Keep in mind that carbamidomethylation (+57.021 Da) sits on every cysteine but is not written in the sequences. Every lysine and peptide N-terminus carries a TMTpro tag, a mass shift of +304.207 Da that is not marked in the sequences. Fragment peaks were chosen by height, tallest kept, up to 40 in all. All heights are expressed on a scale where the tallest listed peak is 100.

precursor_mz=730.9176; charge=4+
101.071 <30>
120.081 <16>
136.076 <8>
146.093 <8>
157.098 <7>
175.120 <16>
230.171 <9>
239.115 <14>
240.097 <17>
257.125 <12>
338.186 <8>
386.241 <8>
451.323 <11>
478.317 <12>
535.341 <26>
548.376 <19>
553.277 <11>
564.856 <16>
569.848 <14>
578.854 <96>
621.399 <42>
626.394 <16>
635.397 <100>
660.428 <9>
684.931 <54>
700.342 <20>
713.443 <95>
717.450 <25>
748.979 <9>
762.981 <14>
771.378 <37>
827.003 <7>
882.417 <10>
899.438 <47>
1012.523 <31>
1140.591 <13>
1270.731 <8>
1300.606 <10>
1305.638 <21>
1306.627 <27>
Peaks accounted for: y1 = 175.120, y2 = 338.186, y4 = 553.277, y5 = 700.342, y6 = 771.378, y7 = 899.438, y8 = 1012.523, y9 = 1140.591, b3^2 = 478.317, b4^2 = 535.341, b5^2 = 578.854, b6^2 = 635.397, b7^2 = 684.931, b8^2 = 713.443, b9^2 = 762.981, b10^2 = 827.003, y7-NH3 = 882.417, b5-H2O^2 = 569.848, b6-H2O^2 = 626.394, VG internal = 157.098, QQ internal = 257.125, imm. Q = 101.071, imm. F = 120.081, imm. Y = 136.076
Likeliest peptide: KFANSLVGVQQQLQAFNTYR, very high
Chemical formula: C120[13C]14H212N32[15N]4O36; Theoretical neutral mass: 2919.6216 Da; Precursor error: +6.7 ppm; Backbone bonds with an ion: 16 of 19; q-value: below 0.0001; Protein match: Spectrin beta chain, non-erythrocytic 1 (Sptbn1, Q62261); Location: 329-348; Protein's organism: Mus musculus; Neutral mass: 2919.641 Da; Order not shown by the fragments: K1-A3, N17-T18

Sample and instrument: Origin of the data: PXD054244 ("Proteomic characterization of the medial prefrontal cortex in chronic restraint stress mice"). Sample: Mus musculus. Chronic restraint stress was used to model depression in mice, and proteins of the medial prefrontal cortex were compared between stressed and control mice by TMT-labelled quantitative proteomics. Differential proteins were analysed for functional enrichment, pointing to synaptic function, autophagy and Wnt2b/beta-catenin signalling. Sample conditions: material: medial prefrontal cortex. enzyme=trypsin. The peptides were measured on Orbitrap Fusion Lumos.